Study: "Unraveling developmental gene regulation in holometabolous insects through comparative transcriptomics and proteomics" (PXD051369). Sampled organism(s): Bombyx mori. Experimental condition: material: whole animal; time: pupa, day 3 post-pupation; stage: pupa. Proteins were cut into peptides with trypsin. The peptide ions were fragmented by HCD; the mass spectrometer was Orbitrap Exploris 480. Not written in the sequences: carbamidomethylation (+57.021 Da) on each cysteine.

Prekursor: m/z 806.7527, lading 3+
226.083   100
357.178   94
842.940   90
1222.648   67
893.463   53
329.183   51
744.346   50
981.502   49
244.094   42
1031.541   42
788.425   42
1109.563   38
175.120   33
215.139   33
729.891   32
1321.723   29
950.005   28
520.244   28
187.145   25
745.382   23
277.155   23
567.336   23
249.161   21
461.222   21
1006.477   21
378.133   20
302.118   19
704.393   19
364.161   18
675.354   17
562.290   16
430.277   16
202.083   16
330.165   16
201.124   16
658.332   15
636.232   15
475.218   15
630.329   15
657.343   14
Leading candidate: (+42.01)-SNLYLTPEHVLQGGYHHAALR
ID confidence: almost certain, 99%
Competing matches: nothing close
Mods: acetylation on the N-terminus
Molecular formula: C109H164N32O31
Calculated monoisotopic mass: 2417.2240 Da
Intensity explained: 73%
Neutral mass: 2417.236 Da
Residues the ladder does not order: S1-N2, P7-E8, G13-Y15, A18-L20
Ion assignments:
y1	175.12
internal LT-CO	187.15
internal LT	215.14
b2-H2O	226.08
b2	244.09
internal LY-CO	249.16
internal LY	277.16
a3	329.18
b3	357.18
internal PEH	364.16
y4	430.28
b4	520.24
y5	567.34
y6	704.39
y13++	729.89
y15++	842.94
y16++	893.46
y17++	950.01
y9	981.50
y18++	1031.54
y10	1109.56
y11	1222.65
y12	1321.72